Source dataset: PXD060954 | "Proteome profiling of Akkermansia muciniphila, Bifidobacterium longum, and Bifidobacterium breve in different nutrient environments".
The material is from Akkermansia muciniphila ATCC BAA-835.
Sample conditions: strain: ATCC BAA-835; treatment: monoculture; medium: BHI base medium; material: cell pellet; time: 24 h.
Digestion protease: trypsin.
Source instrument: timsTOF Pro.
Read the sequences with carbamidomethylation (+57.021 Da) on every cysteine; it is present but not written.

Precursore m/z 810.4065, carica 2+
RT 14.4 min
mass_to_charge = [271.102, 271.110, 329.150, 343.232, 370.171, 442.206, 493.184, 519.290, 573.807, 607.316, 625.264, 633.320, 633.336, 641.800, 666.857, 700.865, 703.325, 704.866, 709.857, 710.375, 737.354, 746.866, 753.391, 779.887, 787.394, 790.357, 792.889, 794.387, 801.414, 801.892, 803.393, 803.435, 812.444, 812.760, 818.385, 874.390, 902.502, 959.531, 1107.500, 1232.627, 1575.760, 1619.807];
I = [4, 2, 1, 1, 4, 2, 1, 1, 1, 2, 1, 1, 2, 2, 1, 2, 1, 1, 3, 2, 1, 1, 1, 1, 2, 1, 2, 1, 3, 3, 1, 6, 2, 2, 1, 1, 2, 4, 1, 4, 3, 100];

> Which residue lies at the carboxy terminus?
K (lysine).

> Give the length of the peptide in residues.
The peptide is 15 residues long.

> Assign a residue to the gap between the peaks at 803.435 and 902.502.
The gap is 99.067, which matches valine (V), residue mass 99.068.

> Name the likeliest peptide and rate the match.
{"NSSVSWGVGLNTDRK": "high"}

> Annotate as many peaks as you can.
- y4, 519.29
- y5, 633.34
- y7, 803.44
- y8, 902.50
- y9, 959.53
- y11, 1232.63
- y14²⁺, 753.39
- b9, 874.39
- b14²⁺, 737.35
- y13-H2O²⁺, 700.87
- b3-H2O, 271.10
- b4-H2O, 370.17
- precursor-H2O²⁺, 801.41
- precursor-NH3²⁺, 801.89
- precursor, 1619.81